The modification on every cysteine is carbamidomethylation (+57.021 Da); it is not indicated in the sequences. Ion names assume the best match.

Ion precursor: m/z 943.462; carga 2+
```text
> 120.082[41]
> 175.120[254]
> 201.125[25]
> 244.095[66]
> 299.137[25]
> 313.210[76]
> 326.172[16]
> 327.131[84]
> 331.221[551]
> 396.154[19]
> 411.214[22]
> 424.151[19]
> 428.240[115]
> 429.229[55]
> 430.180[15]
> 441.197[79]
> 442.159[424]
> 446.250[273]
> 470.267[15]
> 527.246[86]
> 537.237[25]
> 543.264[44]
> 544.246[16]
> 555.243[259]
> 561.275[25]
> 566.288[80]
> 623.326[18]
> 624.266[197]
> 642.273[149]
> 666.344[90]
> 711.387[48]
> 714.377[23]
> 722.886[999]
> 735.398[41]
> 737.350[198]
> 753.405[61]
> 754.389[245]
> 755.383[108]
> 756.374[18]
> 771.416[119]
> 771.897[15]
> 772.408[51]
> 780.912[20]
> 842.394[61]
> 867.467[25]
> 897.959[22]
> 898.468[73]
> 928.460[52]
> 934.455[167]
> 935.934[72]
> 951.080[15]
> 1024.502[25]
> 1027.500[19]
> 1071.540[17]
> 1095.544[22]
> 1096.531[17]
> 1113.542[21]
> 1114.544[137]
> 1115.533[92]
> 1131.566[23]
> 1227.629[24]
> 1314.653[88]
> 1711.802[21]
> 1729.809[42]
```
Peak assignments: 175.12 -> y1 | 331.22 -> y2 | 446.25 -> y3 | 561.28 -> y4 | 771.42 -> y6 | 1131.57 -> y9 | 566.29 -> y9(2+) | 666.34 -> y11(2+) | 722.89 -> y12(2+) | 327.13 -> b4 | 442.16 -> b5 | 555.24 -> b6 | 642.27 -> b7 | 842.39 -> b9 | 1711.80 -> b16 | 313.21 -> y2-H2O | 428.24 -> y3-H2O | 543.26 -> y4-H2O | 544.25 -> y4-NH3 | 753.41 -> y6-H2O | 754.39 -> y6-NH3 | 867.47 -> y7-NH3 | 1027.50 -> y8-NH3 | 1113.54 -> y9-H2O | 1114.54 -> y9-NH3 | 1227.63 -> y10-NH3 | 1314.65 -> y11-NH3 | 714.38 -> y12-NH3(2+) | 424.15 -> b5-H2O | 537.24 -> b6-H2O | 624.27 -> b7-H2O | 737.35 -> b8-H2O | 299.14 -> a4 | 527.25 -> a6 | 934.46 -> precursor-H2O(2+) | 201.13 -> internal IS | 244.10 -> internal GAD | 326.17 -> internal PID | 441.20 -> internal PIDD
Top hit: [-17.0265]-QSGADISISCIPIDDRR, confident
Modifications: cyclisation to pyroglutamate on the N-terminus
Elemental formula: C77H128N24O29S
Calculated mass: 1884.9000 Da
Share of listed intensity explained: 85%
Observed mass: 1884.909 Da

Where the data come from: The analysed material came from Arabidopsis thaliana. Conditions of this sample: strain: Col-0; genotype: wild type; material: seedlings (cotyledons); treatment: none (no lincomycin); time: 6 days after sowing; extract: soluble protein fraction. Proteolysis was carried out with trypsin. The data come from Q Exactive.